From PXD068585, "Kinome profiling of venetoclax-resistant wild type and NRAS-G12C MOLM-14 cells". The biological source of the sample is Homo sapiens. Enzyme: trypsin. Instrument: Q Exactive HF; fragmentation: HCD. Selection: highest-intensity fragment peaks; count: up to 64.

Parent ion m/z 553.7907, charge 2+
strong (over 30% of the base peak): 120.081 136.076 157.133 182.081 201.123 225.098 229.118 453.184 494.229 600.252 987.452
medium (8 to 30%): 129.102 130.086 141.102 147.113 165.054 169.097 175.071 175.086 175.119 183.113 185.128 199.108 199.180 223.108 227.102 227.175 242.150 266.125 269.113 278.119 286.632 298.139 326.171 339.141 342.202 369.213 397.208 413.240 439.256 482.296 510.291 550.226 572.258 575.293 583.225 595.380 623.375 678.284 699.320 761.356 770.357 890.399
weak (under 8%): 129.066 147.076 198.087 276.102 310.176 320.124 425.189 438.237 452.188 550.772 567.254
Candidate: APEVLLQSSY
Match probability: 99%
Chemical formula: C50H79N11O17
Theoretical neutral mass: 1105.5655 Da
Mass error: +1.2 ppm
Bonds covered: 7 of 9
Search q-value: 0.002
Protein: Cyclin-dependent kinase 6 (CDK6, Q00534)
Residues: 187-196
Taxon: Homo sapiens
Order not fixed by the main ion series: A1-P2, Q7-S8
Annotated peaks: y(1) at 182.081, y(2) at 269.113, b(2) at 169.097, b(3) at 298.139, b(4) at 397.208, b(5) at 510.291, b(6) at 623.375, a(2) at 141.102, a(4) at 369.213, a(5) at 482.296, a(6) at 595.380, immonium Y at 136.076